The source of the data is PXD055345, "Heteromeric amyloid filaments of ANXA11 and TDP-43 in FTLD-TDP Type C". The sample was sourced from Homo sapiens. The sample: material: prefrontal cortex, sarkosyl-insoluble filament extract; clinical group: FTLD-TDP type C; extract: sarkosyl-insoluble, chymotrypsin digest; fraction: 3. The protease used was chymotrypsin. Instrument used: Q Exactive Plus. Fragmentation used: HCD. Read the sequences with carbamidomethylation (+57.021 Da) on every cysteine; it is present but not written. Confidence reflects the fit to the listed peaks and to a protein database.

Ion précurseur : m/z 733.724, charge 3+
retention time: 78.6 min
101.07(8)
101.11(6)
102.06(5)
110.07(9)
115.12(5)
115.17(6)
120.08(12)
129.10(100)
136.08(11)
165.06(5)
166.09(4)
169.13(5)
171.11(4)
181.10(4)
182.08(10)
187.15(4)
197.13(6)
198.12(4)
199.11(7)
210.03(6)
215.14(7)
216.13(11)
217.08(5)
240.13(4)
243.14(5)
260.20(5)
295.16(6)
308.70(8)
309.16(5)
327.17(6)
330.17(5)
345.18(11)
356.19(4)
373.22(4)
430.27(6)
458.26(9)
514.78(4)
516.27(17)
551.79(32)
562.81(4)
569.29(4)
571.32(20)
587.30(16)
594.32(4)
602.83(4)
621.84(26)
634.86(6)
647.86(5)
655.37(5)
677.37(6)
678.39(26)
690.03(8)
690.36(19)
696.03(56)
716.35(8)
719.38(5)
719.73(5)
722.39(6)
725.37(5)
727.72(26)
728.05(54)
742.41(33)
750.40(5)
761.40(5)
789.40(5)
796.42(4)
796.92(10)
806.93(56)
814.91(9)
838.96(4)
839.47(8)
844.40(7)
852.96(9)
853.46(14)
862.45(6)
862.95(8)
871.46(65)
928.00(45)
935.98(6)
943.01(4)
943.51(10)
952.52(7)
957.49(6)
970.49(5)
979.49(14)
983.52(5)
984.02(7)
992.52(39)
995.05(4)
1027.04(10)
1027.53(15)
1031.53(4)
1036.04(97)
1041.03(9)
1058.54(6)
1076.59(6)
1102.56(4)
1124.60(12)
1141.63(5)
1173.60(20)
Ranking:
#1 KSELEEQLTPVAEETRARL | 99%
PTMs: none
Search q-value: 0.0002
Protein's organism: Homo sapiens
Order not fixed by the main ion series: P10-E13, T15-L19
Identified fragments: immonium Q at 101.07, a_1 at 101.11, immonium E at 102.06, int. PV-CO at 169.13, int. VA at 171.11, int. LT-CO at 187.15, int. PV at 197.13, b_2-H2O at 198.12, b_2-NH3 at 199.11, int. LT at 215.14, b_2 at 216.13, int. SE at 217.08, int. EL at 243.14, y_5 2+ at 308.70, b_3-H2O at 327.17, int. SEL at 330.17, b_3 at 345.18, y_6 2+ at 373.22, a_4 at 430.27, b_4 at 458.26, y_10-NH3 2+ at 562.81, b_5-H2O at 569.29, y_10 2+ at 571.32, b_5 at 587.30, y_11 2+ at 621.84, y_12 2+ at 678.39, b_6 at 716.35, precursor-H2O 3+ at 727.72, precursor-NH3 3+ at 728.05, y_13 2+ at 742.41, y_14 2+ at 806.93, b_7 at 844.40, y_15-H2O 2+ at 862.45, y_15-NH3 2+ at 862.95, y_15 2+ at 871.46, y_16 2+ at 928.00, b_8 at 957.49, y_17-H2O 2+ at 983.52, y_17-NH3 2+ at 984.02, y_17 2+ at 992.52, y_18-H2O 2+ at 1027.04, y_18-NH3 2+ at 1027.53, y_18 2+ at 1036.04, b_9 at 1058.54, y_10-NH3 at 1124.60, y_10 at 1141.63